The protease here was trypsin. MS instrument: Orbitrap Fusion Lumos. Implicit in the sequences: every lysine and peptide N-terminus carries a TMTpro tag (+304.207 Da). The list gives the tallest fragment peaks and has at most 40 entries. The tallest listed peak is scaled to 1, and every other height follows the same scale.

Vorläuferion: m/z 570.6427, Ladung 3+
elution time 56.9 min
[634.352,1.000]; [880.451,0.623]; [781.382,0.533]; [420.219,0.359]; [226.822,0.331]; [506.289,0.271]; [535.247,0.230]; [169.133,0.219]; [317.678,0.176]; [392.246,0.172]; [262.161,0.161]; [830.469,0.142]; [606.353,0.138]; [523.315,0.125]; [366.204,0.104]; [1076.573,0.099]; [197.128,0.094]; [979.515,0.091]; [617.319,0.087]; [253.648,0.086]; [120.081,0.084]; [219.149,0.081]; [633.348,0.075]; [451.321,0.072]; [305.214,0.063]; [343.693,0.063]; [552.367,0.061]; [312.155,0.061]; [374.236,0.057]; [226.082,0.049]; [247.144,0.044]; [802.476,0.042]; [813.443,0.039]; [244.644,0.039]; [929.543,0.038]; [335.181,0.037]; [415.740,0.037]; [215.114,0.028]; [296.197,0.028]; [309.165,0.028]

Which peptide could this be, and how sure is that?
SNQPVVFVDSTGR, probability 99%

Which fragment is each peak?
F immonium 120.081
int PV-28 169.133
int PV 197.128
y2-17 215.114
int VF-28 219.149
int VF 247.144
int PVV 296.197
intact tag 305.214
b1 392.246
y4 420.219
b2 506.289
y5 535.247
a3 606.353
b3-17 617.319
b3 634.352
y7 781.382
a5 802.476
b5-17 813.443
b5 830.469
y8 880.451
b6 929.543
y9 979.515
y10 1076.573

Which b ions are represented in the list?
b1, b2, b3, b5 and b6.